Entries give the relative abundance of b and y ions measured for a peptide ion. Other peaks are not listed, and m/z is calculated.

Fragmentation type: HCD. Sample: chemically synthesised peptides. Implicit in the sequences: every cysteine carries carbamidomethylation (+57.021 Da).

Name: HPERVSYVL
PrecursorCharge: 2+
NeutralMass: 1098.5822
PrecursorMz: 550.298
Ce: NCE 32
msms:
  - [132.1019, 0.07, "y1"]
  - [231.1703, 0.04, "y2"]
  - [235.1190, 0.08, "b2"]
  - [353.6852, 0.04, "b6++"]
  - [435.2169, 0.17, "b7++"]
  - [481.7689, 0.05, "y8++"]
  - [484.7511, 0.19, "b8++"]
  - [706.3631, 0.03, "b6"]
  - [736.4352, 0.03, "y6"]
  - [865.4778, 0.08, "y7"]
  - [869.4265, 0.14, "b7"]
  - [962.5306, 1.00, "y8"]
  - [968.4948, 0.04, "b8"]

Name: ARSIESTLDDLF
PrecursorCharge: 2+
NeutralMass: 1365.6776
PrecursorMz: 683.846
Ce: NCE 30
msms:
  - [166.0863, 0.22, "y1"]
  - [228.1455, 0.01, "b2"]
  - [279.1703, 0.09, "y2"]
  - [373.1956, 0.05, "b7++"]
  - [428.2616, 0.05, "b4"]
  - [429.7376, 0.03, "b8++"]
  - [487.2511, 0.05, "b9++"]
  - [544.7646, 0.07, "b10++"]
  - [557.3042, 0.20, "b5"]
  - [644.3362, 0.08, "b6"]
  - [745.3839, 0.27, "b7"]
  - [858.4680, 0.13, "b8"]
  - [973.4949, 0.13, "b9"]
  - [1088.5219, 1.00, "b10"]
  - [1201.6060, 0.17, "b11"]

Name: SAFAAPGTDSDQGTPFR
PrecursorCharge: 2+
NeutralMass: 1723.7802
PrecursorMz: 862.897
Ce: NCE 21
msms:
  - [306.1448, 0.07, "b3"]
  - [377.1819, 0.17, "b4"]
  - [419.2401, 0.07, "y3"]
  - [448.2191, 0.39, "b5"]
  - [639.2914, 0.63, "y12++"]
  - [674.8101, 0.20, "y13++"]
  - [710.3286, 0.05, "y14++"]
  - [783.8628, 0.07, "y15++"]
  - [1022.4537, 0.02, "y9"]
  - [1180.5229, 0.05, "y11"]
  - [1277.5757, 1.00, "y12"]
  - [1306.5546, 0.02, "b14"]
  - [1348.6128, 0.10, "y13"]
  - [1419.6499, 0.02, "y14"]

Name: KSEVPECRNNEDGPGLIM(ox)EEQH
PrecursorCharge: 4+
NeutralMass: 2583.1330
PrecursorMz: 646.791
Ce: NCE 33
msms:
  - [156.0768, 0.66, "y1"]
  - [173.0921, 0.04, "b3++"]
  - [216.1343, 0.06, "b2"]
  - [284.1353, 0.18, "y2"]
  - [335.6740, 0.01, "b6++"]
  - [345.1316, 0.16, "y5++"]
  - [345.1768, 0.08, "b3"]
  - [401.6736, 0.31, "y6++"]
  - [413.1779, 0.18, "y3"]
  - [444.2453, 0.32, "b4"]
  - [448.5385, 0.02, "b11+++"]
  - [458.2157, 0.03, "y7++"]
  - [493.7398, 0.02, "b8++"]
  - [505.8879, 0.01, "b13+++"]
  - [535.2527, 0.08, "y9++"]
  - [541.2980, 0.01, "b5"]
  - [542.2205, 0.38, "y4"]
  - [550.7613, 0.02, "b9++"]
  - [563.7635, 0.02, "y10++"]
  - [607.7828, 0.08, "b10++"]
  - [670.3406, 0.04, "b6"]
  - [672.3041, 0.06, "b11++"]
  - [689.2559, 1.00, "y5"]
  - [729.8175, 0.23, "b12++"]
  - [758.3282, 0.62, "b13++"]
  - [802.3400, 0.31, "y6"]
  - [806.8546, 0.02, "b14++"]
  - [835.3654, 0.97, "b15++"]
  - [891.9074, 0.46, "b16++"]
  - [915.4241, 0.04, "y7"]
  - [948.4495, 0.04, "b17++"]
  - [972.4455, 0.06, "y8"]

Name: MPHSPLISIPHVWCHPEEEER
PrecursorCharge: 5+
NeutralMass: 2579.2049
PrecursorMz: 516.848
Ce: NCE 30
msms:
  - [175.1190, 0.08, "y1"]
  - [227.0994, 0.05, "b4++"]
  - [304.1616, 0.14, "y2"]
  - [332.1678, 0.02, "b6++"]
  - [366.1594, 0.05, "b3"]
  - [394.6747, 0.47, "y6++"]
  - [433.2041, 0.03, "y3"]
  - [453.1915, 0.12, "b4"]
  - [463.2041, 0.06, "y7++"]
  - [503.2176, 0.20, "y11+++"]
  - [535.5685, 1.00, "y12+++"]
  - [543.2195, 0.05, "y8++"]
  - [550.2442, 0.04, "b5"]
  - [562.2467, 0.09, "y4"]
  - [573.2632, 0.05, "y13+++"]
  - [602.2739, 0.13, "y14+++"]
  - [636.2591, 0.16, "y9++"]
  - [639.9686, 0.10, "y15+++"]
  - [663.3283, 0.24, "b6"]
  - [685.7933, 0.28, "y10++"]
  - [691.2893, 0.12, "y5"]
  - [710.0142, 0.06, "y17+++"]
  - [739.0249, 0.02, "y18+++"]
  - [754.3228, 0.24, "y11++"]
  - [788.3421, 0.38, "y6"]
  - [802.8492, 0.90, "y12++"]
  - [859.3912, 0.03, "y13++"]
  - [902.9072, 0.13, "y14++"]
  - [925.4010, 0.10, "y7"]
  - [959.4492, 0.07, "y15++"]
  - [1085.4316, 0.06, "y8"]
  - [1271.5110, 0.11, "y9"]
  - [1370.5793, 0.06, "y10"]